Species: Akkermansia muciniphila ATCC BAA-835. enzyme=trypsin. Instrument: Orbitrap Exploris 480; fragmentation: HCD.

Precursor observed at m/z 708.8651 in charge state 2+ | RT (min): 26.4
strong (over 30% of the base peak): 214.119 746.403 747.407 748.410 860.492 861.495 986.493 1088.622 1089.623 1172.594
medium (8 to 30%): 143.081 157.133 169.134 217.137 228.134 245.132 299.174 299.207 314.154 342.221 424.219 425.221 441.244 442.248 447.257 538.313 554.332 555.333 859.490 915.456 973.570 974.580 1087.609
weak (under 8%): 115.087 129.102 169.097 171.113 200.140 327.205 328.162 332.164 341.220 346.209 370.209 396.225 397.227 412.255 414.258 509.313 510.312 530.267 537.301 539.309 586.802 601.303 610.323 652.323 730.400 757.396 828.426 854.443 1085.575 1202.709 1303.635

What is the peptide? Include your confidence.
#1 IMSVASAFYKGDK, probability 0.99

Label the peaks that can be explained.
m/z 129.102: y1-H2O
m/z 217.137: a2
m/z 245.132: b2
m/z 314.154: b3-H2O
m/z 332.164: b3
m/z 447.257: y4
m/z 586.802: y11++
m/z 610.323: y5
m/z 652.323: y12++
m/z 757.396: y6
m/z 828.426: y7
m/z 915.456: y8
m/z 986.493: y9
m/z 1085.575: y10
m/z 1172.594: y11
m/z 1303.635: y12

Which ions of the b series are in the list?
b2 and b3.

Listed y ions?
y4, y5, y6, y7, y8, y9, y10, y11 and y12.

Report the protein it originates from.
Threonine--tRNA ligase (thrS, B2UMJ4), residues 158 to 170.

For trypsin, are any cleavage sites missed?
1, located after K10.